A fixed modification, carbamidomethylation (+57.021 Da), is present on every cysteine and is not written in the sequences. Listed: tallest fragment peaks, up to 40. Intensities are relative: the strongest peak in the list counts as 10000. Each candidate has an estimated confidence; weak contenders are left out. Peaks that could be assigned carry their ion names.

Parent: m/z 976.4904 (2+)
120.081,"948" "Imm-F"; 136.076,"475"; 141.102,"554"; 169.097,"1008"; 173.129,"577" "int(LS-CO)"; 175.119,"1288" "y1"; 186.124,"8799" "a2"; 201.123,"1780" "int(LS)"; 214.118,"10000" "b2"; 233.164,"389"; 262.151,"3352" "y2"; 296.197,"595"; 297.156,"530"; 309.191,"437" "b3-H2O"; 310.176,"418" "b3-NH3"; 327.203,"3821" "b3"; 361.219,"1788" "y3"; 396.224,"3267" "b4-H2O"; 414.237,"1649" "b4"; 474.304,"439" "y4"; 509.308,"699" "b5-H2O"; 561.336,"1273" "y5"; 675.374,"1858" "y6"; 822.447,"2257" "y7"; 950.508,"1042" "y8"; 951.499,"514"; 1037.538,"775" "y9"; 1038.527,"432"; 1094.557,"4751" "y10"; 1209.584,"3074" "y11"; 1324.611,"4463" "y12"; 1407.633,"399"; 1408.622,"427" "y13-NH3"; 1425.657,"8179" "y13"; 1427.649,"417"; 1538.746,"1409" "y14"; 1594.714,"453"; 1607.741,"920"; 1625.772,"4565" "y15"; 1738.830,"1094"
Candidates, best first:
1. NVLSLTDDGSQFNSLVSR, high, 99%
PTMs: none; Chemical formula: C82H134N24O31; Precursor mass error: +0.8 ppm; Neutral mass: 1950.966 Da; Residues whose order the peaks leave open: N1-V2

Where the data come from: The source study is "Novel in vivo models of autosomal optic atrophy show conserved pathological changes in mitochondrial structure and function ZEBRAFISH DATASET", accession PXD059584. Sample origin: Danio rerio. Sample details: material: larval heads. Digestion protease: trypsin. Instrument | Q Exactive. Peaks come from MaxQuant's processed lists, in which most multiply charged fragments are given as 1+.